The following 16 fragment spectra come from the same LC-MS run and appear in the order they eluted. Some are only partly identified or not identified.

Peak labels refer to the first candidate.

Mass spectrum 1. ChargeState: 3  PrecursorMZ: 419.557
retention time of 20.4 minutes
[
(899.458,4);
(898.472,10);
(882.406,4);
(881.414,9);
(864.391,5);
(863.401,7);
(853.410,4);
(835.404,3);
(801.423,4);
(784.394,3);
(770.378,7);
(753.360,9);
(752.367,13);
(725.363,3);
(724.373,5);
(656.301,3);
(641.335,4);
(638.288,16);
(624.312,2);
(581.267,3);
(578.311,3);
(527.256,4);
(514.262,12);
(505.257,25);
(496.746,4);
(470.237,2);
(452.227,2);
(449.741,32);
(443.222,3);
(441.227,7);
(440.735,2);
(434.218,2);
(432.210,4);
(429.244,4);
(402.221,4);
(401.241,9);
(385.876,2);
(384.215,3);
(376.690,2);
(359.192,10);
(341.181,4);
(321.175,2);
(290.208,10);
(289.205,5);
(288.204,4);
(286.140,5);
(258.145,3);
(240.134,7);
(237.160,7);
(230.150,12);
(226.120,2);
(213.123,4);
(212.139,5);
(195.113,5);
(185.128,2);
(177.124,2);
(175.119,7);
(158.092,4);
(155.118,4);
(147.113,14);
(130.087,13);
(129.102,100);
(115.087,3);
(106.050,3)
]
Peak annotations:
ion	m/z
y1 +K	147.113
y4 +GPQ	429.244
y7 +SRE	801.423
y8 +P	898.472
y8++	449.741
y9++ +E	514.262
y10++ +K	578.311
y10+++	385.876
b2 +TK	230.150
b3 +E	359.192
b8++	443.222
y1-H2O	129.102
y1-NH3	130.087
y2-NH3	258.145
y7-NH3	784.394
y8-H2O++	440.735
y8-NH3++	441.227
y9-H2O++	505.257
b2-H2O	212.139
b2-NH3	213.123
b3-H2O	341.181
b8-H2O++	434.218
internal EPSR	470.237
internal PSREG	527.256
internal PSREGP	624.312
Putative IDs: {"TKEPSREGPQK": "99%"}

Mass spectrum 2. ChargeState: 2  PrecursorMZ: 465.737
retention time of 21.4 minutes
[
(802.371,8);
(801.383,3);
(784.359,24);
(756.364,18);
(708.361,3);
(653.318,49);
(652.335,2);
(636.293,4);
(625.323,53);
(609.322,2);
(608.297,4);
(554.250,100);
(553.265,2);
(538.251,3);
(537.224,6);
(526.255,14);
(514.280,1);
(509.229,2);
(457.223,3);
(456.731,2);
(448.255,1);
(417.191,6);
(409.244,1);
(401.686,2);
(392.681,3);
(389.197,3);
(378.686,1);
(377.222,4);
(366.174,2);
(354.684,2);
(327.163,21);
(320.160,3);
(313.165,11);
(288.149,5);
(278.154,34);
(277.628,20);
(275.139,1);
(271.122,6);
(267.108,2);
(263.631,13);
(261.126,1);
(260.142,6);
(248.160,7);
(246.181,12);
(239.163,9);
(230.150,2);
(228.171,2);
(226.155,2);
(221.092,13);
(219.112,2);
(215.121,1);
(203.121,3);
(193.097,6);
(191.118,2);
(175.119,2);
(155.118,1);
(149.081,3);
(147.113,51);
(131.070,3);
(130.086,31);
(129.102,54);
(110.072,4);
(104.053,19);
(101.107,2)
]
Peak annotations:
ion	m/z
y1 +K	147.113
y2 +M	278.154
y3 +V	377.222
y4 +H	514.280
b2 +MR	288.149
b3 +E	417.191
b4 +H	554.250
b4++	277.628
b5 +V	653.318
b5++	327.163
b6 +M	784.359
b6++	392.681
y1-H2O	129.102
y1-NH3	130.086
y2-H2O	260.142
y2-NH3	261.126
b2-NH3	271.122
b4-NH3	537.224
b5-NH3	636.293
a3	389.197
a4	526.255
a5	625.323
a6	756.364
parent-H2O++	456.731
parent-NH3++	457.223
internal EH	267.108
internal EHV	366.174
immonium K	101.107
immonium M	104.053
immonium H	110.072
Putative IDs: {"MREHVMK": "99%"}

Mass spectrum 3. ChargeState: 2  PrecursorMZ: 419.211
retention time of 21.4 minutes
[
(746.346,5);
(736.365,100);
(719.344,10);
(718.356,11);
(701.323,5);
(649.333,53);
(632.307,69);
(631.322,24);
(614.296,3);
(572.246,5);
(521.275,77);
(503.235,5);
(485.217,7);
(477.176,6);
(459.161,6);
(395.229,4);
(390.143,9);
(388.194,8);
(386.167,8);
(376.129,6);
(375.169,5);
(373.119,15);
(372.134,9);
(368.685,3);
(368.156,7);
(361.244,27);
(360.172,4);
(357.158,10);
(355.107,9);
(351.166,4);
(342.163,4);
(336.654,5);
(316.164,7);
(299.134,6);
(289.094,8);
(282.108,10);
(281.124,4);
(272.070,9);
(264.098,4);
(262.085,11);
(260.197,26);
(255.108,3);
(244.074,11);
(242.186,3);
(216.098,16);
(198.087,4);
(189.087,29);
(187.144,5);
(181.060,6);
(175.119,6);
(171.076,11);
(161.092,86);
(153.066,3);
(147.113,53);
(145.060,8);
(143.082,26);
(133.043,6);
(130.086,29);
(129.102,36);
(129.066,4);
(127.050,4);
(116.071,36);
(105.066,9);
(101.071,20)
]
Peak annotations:
ion	m/z
y1 +K	147.113
y2 +L	260.197
y3 +T	361.244
y4 +C[Carbamidomethyl]	521.275
y5 +Q	649.333
y6 +S	736.365
y6++	368.685
b2 +TS	189.087
b4 +QC[Carbamidomethyl]	477.176
y1-H2O	129.102
y1-NH3	130.086
y2-H2O	242.186
y5-H2O	631.322
y5-NH3	632.307
y5-H2O++	316.164
y6-H2O	718.356
y6-NH3	719.344
y6-NH3++	360.172
b2-H2O	171.076
b3-H2O	299.134
b4-H2O	459.161
a2	161.092
internal SQ-H2O	198.087
internal SQ	216.098
internal C[Carbamidomethyl]T-H2O	244.074
internal C[Carbamidomethyl]T	262.085
internal QC[Carbamidomethyl]	289.094
internal C[Carbamidomethyl]TL-H2O	357.158
internal QC[Carbamidomethyl]T-H2O	372.134
internal C[Carbamidomethyl]TL	375.169
internal SQC[Carbamidomethyl]	376.129
internal QC[Carbamidomethyl]T	390.143
immonium Q	101.071
immonium C(cam)	133.043
Putative IDs: {"TSQC[Carbamidomethyl]TLK": "99%"}

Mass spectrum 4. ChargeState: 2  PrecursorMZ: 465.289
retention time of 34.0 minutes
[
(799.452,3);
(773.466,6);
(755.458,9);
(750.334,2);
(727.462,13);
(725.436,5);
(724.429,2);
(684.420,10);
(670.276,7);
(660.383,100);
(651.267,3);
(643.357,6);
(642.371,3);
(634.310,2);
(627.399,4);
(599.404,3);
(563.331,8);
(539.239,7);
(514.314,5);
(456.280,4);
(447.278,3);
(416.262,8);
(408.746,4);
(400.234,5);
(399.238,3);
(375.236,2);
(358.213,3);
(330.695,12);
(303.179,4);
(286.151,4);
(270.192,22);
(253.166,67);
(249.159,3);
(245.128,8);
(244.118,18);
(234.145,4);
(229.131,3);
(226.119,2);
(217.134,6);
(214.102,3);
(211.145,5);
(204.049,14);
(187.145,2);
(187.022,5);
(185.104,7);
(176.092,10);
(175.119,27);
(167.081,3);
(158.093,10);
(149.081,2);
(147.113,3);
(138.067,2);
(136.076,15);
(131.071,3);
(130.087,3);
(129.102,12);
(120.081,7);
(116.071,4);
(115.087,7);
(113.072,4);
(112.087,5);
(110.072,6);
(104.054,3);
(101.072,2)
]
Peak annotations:
ion	m/z
y1 +R	175.119
y3 +GA	303.179
y4 +L	416.262
y5 +F	563.331
y6 +P	660.383
y6++	330.695
y7++ +R	408.746
b2 +LR	270.192
b4 +PF	514.314
b5 +L	627.399
b6 +G	684.420
b7 +A	755.458
y1-NH3	158.093
y2-NH3	229.131
y3-NH3	286.151
y4-NH3	399.238
y6-NH3	643.357
y7-NH3	799.452
y7-NH3++	400.234
b2-NH3	253.166
a5	599.404
a7	727.462
parent-H2O++	456.280
internal PF-CO	217.134
internal PF	245.128
internal PFL	358.213
immonium R-NH3	112.087
immonium F	120.081
Putative IDs: {"LRPFLGAR": "99%"}

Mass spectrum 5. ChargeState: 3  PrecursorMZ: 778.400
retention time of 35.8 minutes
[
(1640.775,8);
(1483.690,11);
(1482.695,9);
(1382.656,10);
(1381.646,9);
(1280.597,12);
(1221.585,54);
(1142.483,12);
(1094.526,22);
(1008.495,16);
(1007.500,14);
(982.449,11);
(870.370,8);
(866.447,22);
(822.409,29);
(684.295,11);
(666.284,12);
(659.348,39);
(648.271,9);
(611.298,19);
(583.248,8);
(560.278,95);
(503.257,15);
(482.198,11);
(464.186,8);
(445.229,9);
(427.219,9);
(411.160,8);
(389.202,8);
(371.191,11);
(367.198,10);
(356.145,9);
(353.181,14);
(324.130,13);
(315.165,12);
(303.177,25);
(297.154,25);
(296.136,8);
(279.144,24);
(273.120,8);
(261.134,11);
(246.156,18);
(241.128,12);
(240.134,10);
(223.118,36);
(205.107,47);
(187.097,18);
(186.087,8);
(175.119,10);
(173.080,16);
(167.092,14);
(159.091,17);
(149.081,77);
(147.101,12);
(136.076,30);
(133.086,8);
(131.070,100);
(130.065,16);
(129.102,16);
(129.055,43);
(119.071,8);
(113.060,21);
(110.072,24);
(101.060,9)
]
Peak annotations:
ion	m/z
y1 +R	175.119
y2 +Q	303.177
y7	866.447
y10 +PEE	1221.585
y10++	611.298
y14-H2O++	822.409
b2-H2O	240.134
b18-NH3++	1007.500
immonium H	110.072
Putative IDs: {"EKTAELNVQVPEEPTHLDQR": "60%", "something else": "40%"}

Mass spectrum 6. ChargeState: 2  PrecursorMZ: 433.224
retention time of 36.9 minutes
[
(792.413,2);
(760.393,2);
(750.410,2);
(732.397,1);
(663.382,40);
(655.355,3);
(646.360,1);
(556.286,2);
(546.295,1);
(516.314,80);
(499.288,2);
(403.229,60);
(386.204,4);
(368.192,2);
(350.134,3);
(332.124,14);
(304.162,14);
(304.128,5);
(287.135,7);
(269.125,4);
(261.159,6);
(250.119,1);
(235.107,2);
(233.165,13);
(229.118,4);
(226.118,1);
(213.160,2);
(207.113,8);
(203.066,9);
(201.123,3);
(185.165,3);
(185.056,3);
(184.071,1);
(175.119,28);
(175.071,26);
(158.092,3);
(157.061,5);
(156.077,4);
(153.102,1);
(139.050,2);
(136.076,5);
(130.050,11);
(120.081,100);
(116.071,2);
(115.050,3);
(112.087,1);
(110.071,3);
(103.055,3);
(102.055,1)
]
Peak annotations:
ion	m/z
y1 +R	175.119
y2 +E	304.162
y3 +V	403.229
y4 +L	516.314
y5 +F	663.382
y6 +S	750.410
b2 +DS	203.066
b3 +F	350.134
y1-NH3	158.092
y2-NH3	287.135
y3-NH3	386.204
y4-NH3	499.288
y5-NH3	646.360
y6-H2O	732.397
b2-H2O	185.056
b3-H2O	332.124
a2	175.071
internal LV-CO	185.165
internal VE-CO	201.123
internal SF-CO	207.113
internal LV	213.160
internal VE	229.118
internal FL-CO	233.165
internal SF	235.107
internal FL	261.159
immonium E	102.055
immonium R-NH3	112.087
immonium F	120.081
Putative IDs: {"DSFLVER": "99%"}

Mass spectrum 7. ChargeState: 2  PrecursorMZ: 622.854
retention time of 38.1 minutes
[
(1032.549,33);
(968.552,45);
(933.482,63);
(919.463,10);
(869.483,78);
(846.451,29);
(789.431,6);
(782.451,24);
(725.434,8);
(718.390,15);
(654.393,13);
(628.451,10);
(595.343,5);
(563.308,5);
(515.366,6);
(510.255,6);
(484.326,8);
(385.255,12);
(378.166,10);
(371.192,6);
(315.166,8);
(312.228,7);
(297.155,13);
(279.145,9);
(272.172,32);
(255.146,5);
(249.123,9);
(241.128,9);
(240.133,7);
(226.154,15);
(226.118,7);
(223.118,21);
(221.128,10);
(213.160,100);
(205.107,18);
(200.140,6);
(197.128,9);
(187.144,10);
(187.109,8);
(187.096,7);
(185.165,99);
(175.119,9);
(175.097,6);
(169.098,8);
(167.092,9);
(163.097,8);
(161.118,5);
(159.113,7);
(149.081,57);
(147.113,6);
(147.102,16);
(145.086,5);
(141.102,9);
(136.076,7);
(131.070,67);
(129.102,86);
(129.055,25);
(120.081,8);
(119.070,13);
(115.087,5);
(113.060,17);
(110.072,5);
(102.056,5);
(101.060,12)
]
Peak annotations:
ion	m/z
y1 +R	175.119
y2 +P	272.172
y3 +L	385.255
y4 +V	484.326
y6 +SM[Oxidation]	718.390
y7 +A	789.431
y8 +G	846.451
y9 +S	933.482
y10 +V	1032.549
b2 +VL	213.160
b3 +V	312.228
y2-NH3	255.146
y6-CH4SO	654.393
y7-CH4SO	725.434
y8-CH4SO	782.451
y9-CH4SO	869.483
y10-CH4SO	968.552
a2	185.165
internal VSGA	315.166
Putative IDs: {"VLVSGASM[Oxidation]VLPR": "99%"}

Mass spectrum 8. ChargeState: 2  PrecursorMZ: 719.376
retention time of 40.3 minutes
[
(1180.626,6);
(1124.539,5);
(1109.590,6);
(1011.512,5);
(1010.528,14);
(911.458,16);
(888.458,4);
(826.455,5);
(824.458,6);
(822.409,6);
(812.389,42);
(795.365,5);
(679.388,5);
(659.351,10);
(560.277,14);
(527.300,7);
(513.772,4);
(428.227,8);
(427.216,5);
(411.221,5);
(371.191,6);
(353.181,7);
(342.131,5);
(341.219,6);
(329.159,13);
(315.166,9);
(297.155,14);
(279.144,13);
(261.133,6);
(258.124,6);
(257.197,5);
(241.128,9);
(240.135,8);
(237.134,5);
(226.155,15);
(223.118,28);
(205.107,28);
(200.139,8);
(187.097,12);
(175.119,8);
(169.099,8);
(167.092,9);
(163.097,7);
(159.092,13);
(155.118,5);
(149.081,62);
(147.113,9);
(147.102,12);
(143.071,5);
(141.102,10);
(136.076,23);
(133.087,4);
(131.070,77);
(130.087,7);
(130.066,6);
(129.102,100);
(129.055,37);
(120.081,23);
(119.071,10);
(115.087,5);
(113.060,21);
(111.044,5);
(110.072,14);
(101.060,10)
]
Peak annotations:
ion	m/z
y1 +R	175.119
y7	812.389
y8 +V	911.458
y9 +V	1010.528
y10 +V	1109.590
y11 +A	1180.626
b2 +WA	258.124
b3 +A	329.159
b4 +V	428.227
b5 +V	527.300
y7-NH3	795.365
immonium W	159.092
Putative IDs: {"WAAVVVPPGEEQR": "99%"}

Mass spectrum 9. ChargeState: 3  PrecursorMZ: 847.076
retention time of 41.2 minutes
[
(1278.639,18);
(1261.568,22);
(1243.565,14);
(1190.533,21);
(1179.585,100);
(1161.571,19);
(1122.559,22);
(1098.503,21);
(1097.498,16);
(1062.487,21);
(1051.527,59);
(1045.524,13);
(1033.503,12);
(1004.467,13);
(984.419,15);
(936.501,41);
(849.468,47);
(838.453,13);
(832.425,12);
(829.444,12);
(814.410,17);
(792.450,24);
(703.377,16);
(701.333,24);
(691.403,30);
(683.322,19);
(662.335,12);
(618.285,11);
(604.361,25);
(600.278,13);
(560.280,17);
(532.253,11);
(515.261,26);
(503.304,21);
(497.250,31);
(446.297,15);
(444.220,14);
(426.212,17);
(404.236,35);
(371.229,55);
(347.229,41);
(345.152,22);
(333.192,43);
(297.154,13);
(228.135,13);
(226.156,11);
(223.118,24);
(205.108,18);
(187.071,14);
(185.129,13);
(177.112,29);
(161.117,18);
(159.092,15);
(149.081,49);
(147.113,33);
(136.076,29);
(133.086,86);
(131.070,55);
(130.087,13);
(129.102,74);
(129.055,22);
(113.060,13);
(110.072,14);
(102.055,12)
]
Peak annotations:
ion	m/z
y1 +K	147.113
y3 +SL	347.229
y4 +V	446.297
y6 +SA	604.361
y7 +S	691.403
y8 +T	792.450
y9 +G	849.468
y10 +S	936.501
y11 +D	1051.527
y12 +A	1122.559
y13 +G	1179.585
y14 +V	1278.639
b2 +LA	185.129
b6	618.285
b8 +TL	832.425
b10 +GD	1004.467
b12 +GE	1190.533
b13 +A	1261.568
y1-H2O	129.102
y1-NH3	130.087
y11-H2O	1033.503
y13-H2O	1161.571
b6-H2O	600.278
b7-H2O	701.333
b8-H2O	814.410
b13-H2O	1243.565
internal GE	187.071
internal AVG	228.135
internal AVSL	371.229
immonium E	102.055
Putative IDs: {"LATTAC[Carbamidomethyl]TLGDGEAVGADSGTSSAVSLK": "99%"}

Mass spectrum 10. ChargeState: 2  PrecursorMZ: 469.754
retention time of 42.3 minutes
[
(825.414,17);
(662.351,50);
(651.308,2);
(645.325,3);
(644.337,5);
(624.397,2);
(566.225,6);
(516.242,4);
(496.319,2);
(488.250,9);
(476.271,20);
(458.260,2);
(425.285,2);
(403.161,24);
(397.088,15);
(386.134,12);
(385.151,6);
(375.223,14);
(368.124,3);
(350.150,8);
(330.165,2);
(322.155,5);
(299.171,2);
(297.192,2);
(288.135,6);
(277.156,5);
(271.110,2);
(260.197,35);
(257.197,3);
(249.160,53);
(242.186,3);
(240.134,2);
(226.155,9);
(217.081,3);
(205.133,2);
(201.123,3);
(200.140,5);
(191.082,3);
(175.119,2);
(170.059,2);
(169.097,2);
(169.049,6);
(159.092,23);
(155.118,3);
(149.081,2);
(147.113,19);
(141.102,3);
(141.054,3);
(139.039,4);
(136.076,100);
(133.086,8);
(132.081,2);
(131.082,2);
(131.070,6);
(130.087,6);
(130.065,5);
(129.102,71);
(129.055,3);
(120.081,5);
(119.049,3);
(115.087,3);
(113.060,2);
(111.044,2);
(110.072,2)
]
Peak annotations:
ion	m/z
y1 +K	147.113
y2 +I	260.197
y3 +D	375.223
y4 +T	476.271
y5 +W	662.351
y6 +Y	825.414
b2 +LY	277.156
y1-H2O	129.102
y1-NH3	130.087
y2-H2O	242.186
y4-H2O	458.260
y5-H2O	644.337
y5-NH3	645.325
a2	249.160
internal TD	217.081
internal WT	288.135
internal YW-CO	322.155
internal TDI	330.165
internal YW	350.150
internal WTD-H2O	385.151
internal WTD	403.161
internal WTDI	516.242
internal YWTD	566.225
immonium Y	136.076
immonium W	159.092
Putative IDs: {"LYWTDIK": "99%"}

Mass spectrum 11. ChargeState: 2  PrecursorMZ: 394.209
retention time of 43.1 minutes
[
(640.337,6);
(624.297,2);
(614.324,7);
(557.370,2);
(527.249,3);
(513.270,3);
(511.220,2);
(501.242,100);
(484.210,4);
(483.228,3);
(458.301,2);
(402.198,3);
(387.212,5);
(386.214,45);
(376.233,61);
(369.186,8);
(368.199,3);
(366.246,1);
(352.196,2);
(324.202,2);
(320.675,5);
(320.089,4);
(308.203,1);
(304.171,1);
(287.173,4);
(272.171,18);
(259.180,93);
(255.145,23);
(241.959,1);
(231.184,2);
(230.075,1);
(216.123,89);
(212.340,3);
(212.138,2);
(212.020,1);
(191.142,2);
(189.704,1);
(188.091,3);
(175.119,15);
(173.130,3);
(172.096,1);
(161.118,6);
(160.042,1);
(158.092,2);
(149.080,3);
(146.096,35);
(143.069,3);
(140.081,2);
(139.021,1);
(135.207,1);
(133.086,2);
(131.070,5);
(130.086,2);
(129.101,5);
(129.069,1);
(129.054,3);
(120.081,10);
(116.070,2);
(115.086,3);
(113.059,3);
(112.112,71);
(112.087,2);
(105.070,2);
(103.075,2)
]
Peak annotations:
ion	m/z
y1 +R	175.119
y3 +PN	386.214
y4 +D	501.242
b3 +KAS	287.173
b4 +D	402.198
y1-NH3	158.092
y3-NH3	369.186
y4-H2O	483.228
y4-NH3	484.210
immonium R-NH3	112.087
Putative IDs: {"KASDPNR": "50%", "something else": "50%"}

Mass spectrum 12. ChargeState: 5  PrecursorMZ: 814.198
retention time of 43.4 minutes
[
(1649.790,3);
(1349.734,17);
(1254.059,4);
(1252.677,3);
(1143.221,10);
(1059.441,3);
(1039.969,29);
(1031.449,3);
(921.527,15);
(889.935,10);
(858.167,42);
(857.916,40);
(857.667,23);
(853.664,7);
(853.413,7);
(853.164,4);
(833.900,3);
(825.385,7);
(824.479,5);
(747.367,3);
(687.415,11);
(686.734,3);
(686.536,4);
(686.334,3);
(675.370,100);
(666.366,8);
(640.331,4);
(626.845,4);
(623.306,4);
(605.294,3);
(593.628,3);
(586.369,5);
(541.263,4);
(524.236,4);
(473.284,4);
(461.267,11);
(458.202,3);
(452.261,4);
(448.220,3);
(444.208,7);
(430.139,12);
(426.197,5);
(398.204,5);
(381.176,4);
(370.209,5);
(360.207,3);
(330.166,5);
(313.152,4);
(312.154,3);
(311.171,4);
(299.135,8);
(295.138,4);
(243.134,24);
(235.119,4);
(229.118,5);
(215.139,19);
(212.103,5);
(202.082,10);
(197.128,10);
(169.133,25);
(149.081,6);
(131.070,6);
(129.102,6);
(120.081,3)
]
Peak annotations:
ion	m/z
y4	473.284
y5 +I	586.369
y6 +T	687.415
y7 +H	824.479
y8 +P	921.527
y8++	461.267
y11 +PSF	1252.677
y11++	626.845
y12 +P	1349.734
y12++	675.370
y16++	889.935
y16+++	593.628
y31+++	1143.221
b2 +IE	243.134
b3 +S	330.166
b4 +N	444.208
b5 +P	541.263
b6 +V	640.331
y8-H2O++	452.261
y12-H2O++	666.366
b3-H2O	312.154
b4-H2O	426.197
b5-NH3	524.236
b6-NH3	623.306
a2	215.139
internal PV-CO	169.133
internal PV	197.128
internal SN	202.082
internal NP	212.103
internal PH	235.119
internal SNP	299.135
internal NPV	311.171
internal PGGT	313.152
internal SNPV	398.204
internal PC[Carbamidomethyl]GD	430.139
immonium F	120.081
Putative IDs: {"IESNPVPGGTYSALC[Carbamidomethyl]IKDEEKPC[Carbamidomethyl]GDPPSFPHTILQGR": "90%"}

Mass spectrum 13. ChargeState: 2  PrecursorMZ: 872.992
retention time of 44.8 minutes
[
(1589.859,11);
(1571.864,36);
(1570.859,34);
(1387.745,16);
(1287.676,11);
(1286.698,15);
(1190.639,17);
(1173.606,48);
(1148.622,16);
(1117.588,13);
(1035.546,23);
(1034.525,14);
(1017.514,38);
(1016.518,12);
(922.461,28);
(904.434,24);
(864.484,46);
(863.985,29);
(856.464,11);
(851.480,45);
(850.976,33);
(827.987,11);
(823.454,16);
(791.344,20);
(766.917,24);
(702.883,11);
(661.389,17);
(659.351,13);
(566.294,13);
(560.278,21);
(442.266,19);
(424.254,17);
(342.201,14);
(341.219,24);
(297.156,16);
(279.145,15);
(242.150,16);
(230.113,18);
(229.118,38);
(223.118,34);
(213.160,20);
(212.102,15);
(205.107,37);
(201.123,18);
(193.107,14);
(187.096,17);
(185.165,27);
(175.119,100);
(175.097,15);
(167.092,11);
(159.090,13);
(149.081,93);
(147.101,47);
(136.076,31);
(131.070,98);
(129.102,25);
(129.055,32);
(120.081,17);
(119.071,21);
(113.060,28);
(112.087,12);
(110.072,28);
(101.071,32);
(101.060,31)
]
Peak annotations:
ion	m/z
y1 +R	175.119
y10	1190.639
y12++ +TL	702.883
y13++ +Q	766.917
y14++ +L	823.454
b2 +VL	213.160
b3 +Q	341.219
b4 +T	442.266
b14	1570.859
y6-NH3	791.344
y7-NH3	904.434
y8-H2O	1016.518
y8-NH3	1017.514
y10-NH3	1173.606
y11-NH3	1286.698
y12-NH3	1387.745
b4-H2O	424.254
a2	185.165
parent-H2O++	863.985
parent-NH3++	864.484
immonium Q	101.071
immonium R-NH3	112.087
b14 M+1	1571.864
Putative IDs: {"VLQTLGVLLTTC[Carbamidomethyl]RDR": "99%"}

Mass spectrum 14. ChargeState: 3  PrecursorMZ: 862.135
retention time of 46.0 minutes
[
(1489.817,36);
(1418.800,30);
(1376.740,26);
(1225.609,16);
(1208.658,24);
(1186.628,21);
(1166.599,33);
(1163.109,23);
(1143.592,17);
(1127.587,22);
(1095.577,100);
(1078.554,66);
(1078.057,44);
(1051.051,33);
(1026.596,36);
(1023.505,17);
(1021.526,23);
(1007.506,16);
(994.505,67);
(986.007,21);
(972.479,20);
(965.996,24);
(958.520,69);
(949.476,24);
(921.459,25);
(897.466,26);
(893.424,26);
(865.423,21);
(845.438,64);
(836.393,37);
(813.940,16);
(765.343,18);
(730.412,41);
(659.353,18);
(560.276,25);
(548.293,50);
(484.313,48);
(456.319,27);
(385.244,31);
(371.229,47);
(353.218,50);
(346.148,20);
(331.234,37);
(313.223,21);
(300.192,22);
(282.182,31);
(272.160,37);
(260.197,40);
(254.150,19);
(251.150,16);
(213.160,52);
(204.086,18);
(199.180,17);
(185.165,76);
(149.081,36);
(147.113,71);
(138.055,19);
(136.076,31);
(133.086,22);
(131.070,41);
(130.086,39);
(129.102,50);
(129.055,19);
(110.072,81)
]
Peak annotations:
ion	m/z
y1 +K	147.113
y2 +I	260.197
y3 +A	331.234
y7	730.412
y8 +D	845.438
y9 +L	958.520
y10 +H	1095.577
y10++	548.293
y11 +I	1208.658
y13 +PL	1418.800
y16++ +TNC[Carbamidomethyl]	897.466
y17++ +H	965.996
y18++ +G	994.505
y19++ +I	1051.051
y22++ +SAL	1186.628
b2 +VL	213.160
b3 +S	300.192
b4 +A	371.229
b5 +L	484.313
b11	1166.599
b13 +PL	1376.740
b14 +I	1489.817
b15++ +H	813.940
b20++	1078.057
b21++ +V	1127.587
b22++ +A	1163.109
y1-H2O	129.102
y1-NH3	130.086
y3-H2O	313.223
y10-NH3	1078.554
b3-H2O	282.182
b4-H2O	353.218
a2	185.165
a5	456.319
internal IH	251.150
internal LSA-H2O	254.150
internal LSA	272.160
internal LSAL	385.244
immonium H	110.072
Putative IDs: {"VLSALIGHTNC[Carbamidomethyl]PLIHLDGENVAIK": "99%"}

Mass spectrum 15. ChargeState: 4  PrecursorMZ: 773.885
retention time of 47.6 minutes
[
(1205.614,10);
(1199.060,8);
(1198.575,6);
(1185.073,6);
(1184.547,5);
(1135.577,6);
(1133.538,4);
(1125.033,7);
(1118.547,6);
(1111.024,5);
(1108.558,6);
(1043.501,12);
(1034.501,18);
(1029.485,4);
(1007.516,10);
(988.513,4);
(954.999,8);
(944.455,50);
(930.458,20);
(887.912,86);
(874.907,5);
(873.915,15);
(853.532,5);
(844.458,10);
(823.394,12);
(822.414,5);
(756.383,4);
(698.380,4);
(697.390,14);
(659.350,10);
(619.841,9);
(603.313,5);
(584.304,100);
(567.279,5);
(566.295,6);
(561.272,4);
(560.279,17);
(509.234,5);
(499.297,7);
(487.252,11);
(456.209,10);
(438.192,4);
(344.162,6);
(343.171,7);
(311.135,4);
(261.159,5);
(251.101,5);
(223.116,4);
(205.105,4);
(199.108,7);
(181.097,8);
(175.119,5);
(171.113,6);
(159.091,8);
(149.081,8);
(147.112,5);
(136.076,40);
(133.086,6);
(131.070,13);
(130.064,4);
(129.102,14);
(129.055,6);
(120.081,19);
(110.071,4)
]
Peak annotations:
ion	m/z
y1 +K	147.112
y2 +N	261.159
y4 +PE	487.252
y5 +P	584.304
y6 +L	697.390
y7 +F	844.458
y8 +Y	1007.516
y9 +T	1108.558
y10 +P	1205.614
y10++	603.313
b3 +RAD	343.171
b15++	823.394
b16++ +E	887.912
b17++ +L	944.455
b19++ +PT	1043.501
b20++ +Y	1125.033
b21++ +F	1198.575
y1-H2O	129.102
y5-H2O	566.295
y5-NH3	567.279
y15-NH3++	822.414
b19-H2O++	1034.501
internal PT-CO	171.113
internal PT-H2O	181.097
internal PT	199.108
internal SY	251.101
immonium F	120.081
immonium Y	136.076
Putative IDs: {"RADC[Carbamidomethyl]TESYPRVPVGGELPTYFLPPENK": "90%"}

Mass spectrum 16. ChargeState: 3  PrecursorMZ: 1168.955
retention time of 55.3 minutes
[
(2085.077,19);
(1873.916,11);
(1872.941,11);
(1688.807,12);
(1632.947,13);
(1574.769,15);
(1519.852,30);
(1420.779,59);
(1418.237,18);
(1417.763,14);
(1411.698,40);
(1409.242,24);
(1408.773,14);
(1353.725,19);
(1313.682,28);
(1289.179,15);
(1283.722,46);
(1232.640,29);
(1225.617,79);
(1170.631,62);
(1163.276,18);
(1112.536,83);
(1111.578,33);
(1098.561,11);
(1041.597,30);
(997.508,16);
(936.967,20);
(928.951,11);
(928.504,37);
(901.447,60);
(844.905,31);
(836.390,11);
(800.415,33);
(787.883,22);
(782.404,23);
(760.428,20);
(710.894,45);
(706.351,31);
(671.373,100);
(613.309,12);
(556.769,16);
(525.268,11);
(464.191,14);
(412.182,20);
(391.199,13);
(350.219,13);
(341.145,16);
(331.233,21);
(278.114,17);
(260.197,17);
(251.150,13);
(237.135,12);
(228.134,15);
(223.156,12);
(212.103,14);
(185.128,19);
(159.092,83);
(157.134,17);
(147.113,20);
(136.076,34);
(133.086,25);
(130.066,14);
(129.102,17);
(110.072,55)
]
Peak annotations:
ion	m/z
y1 +K	147.113
y2 +L	260.197
y3 +A	331.233
y6 +PNE	671.373
y7 +E	800.415
y8 +K	928.504
y9 +L	1041.597
y10 +E	1170.631
y11 +I	1283.722
y12 +H	1420.779
y12++	710.894
y13 +V	1519.852
y13++	760.428
y14 +I	1632.947
b2 +AL	185.128
b9	997.508
b10 +D	1112.536
b10++	556.769
b11 +L	1225.617
b11++	613.309
b12 +W	1411.698
b12++	706.351
b13 +Y	1574.769
b13++	787.883
b14 +N	1688.807
b14++	844.905
b15++ +L	901.447
b16 +A	1872.941
b16++	936.967
b18 +IV	2085.077
b19++ +H	1111.578
b21++ +IE	1232.640
b22++ +L	1289.179
y1-H2O	129.102
y7-H2O	782.404
b14-NH3++	836.390
b24-NH3++	1409.242
a2	157.134
parent-NH3+++	1163.276
internal PN	212.103
internal HI-CO	223.156
internal NL	228.134
internal VH	237.135
internal HI	251.150
internal YN	278.114
internal EPN	341.145
internal IVH	350.219
internal YNL	391.199
internal PNEA	412.182
internal WYN	464.191
internal PNEAL	525.268
immonium H	110.072
immonium Y	136.076
immonium W	159.092
Putative IDs: {"ALELDRNNADLWYNLAIVHIELKEPNEALK": "99%"}

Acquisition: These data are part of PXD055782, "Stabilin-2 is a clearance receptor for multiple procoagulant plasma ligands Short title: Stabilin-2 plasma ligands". The specimen is from Homo sapiens. The study looks for plasma proteins cleared by the receptor stabilin-2, whose damaging variants are linked to venous thrombosis. Cells stably expressing stabilin-2 fused to TurboID were incubated with human plasma and biotin. Biotinylated proteins from endocytic vesicles were purified on streptavidin and identified by mass spectrometry to find stabilin-2 specific ligands. Recorded for this sample: material: cultured cells incubated with human plasma; treatment: human plasma and biotin (TurboID proximity labeling); extract: streptavidin pull-down of biotinylated proteins. Proteins were proteolysed with trypsin. Spectra were acquired by HCD fragmentation; the instrument was Q Exactive.